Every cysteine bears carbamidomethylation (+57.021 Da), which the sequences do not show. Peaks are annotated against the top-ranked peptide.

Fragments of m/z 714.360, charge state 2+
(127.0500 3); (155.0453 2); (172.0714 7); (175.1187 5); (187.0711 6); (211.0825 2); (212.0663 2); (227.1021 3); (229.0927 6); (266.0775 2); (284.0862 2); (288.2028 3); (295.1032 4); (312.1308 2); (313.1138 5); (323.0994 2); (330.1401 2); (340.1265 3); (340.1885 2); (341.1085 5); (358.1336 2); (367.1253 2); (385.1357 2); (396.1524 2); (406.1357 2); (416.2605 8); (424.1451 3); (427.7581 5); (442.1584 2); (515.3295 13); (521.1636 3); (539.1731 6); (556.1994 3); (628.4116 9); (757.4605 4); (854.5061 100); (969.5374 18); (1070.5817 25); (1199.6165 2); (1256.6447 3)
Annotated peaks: y1 = 175.1187 | y2 = 288.2028 | y3 = 416.2605 | y4 = 515.3295 | y5 = 628.4116 | y6 = 757.4605 | y7 = 854.5061 | y7++ = 427.7581 | y8 = 969.5374 | y9 = 1070.5817 | y10 = 1199.6165 | y11 = 1256.6447 | b2 = 172.0714 | b3 = 229.0927 | b4 = 358.1336 | b2-NH3 = 155.0453 | b3-H2O = 211.0825 | b3-NH3 = 212.0663 | b4-H2O = 340.1265 | b4-NH3 = 341.1085 | b5-NH3 = 442.1584 | b6-H2O = 556.1994 | a4 = 330.1401 | internal GE = 187.0711 | internal PE = 227.1021 | internal PEI = 340.1885
Call: GNGETDPEIVQLR
Confidence: almost certain, 99%
Calculated monoisotopic mass: 1426.7052 Da
Share of listed intensity explained: 86%
Bond coverage: 11 of 12
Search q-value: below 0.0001
Protein match: Serine hydroxymethyltransferase (SMACR_07643, A0A8S8ZYD5)
Position in protein: 520-532
Taxon: Sordaria macrospora
Order not shown by the fragments: G1-N2

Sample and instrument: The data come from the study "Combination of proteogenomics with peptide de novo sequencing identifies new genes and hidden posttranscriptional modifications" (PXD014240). Species: Sordaria macrospora. Sample conditions: strain: R19027 (wild type); genotype: wild type; genome: PRJNA391581; material: mycelium; time: 7 days; medium: BMM liquid medium; method: trypsin digestion, pH 8. Protease for the digest: trypsin.